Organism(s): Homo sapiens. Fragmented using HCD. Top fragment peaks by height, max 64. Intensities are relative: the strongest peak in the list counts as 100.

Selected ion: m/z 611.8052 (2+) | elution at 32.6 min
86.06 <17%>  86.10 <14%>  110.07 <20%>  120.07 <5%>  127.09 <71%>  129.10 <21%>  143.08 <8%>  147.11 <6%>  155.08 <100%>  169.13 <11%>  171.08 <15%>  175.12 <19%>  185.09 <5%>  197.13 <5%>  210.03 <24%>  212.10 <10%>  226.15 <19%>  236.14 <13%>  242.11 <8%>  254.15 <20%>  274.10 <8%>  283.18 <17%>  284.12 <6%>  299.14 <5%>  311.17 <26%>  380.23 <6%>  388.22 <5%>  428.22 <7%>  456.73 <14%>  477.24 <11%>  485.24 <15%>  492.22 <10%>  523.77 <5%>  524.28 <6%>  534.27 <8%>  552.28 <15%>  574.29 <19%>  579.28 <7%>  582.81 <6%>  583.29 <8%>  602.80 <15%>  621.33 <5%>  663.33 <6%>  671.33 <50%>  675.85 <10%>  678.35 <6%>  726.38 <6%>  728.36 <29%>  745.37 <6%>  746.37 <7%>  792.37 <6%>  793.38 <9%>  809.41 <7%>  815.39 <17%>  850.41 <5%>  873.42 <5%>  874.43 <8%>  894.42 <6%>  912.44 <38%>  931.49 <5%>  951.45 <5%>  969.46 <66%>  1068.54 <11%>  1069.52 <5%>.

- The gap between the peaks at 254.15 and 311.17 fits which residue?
  The residue matching the gap of 57.02 is glycine (G), residue mass 57.02.

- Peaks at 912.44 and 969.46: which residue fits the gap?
  The interval measures 57.02 and matches glycine (G), residue mass 57.02.

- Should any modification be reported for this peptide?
  Modifications to report: none.

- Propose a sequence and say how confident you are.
  GPVGPSGPPGKDGT
Match probability: 99%

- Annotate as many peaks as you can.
  y1 120.07, a2 127.09, b2 155.08, int(PV-CO) 169.13, int(PS) 185.09, int(PV) 197.13, a3 226.15, b3-H2O 236.14, int(GPS) 242.11, b3 254.15, y3-H2O 274.10, a4 283.18, int(GPSG) 299.14, b4 311.17, int(PPGK) 380.23, y10^2 456.73, y11^2 485.24, b12^2 523.77, b7-H2O 534.27, b7 552.28, y6 574.29, y13^2 583.29, parent-H2O^2 602.80, y7 671.33, y8 728.36, y9 815.39, y10-H2O 894.42, y10 912.44, b11 931.49, y11-H2O 951.45, y11 969.46, y12 1068.54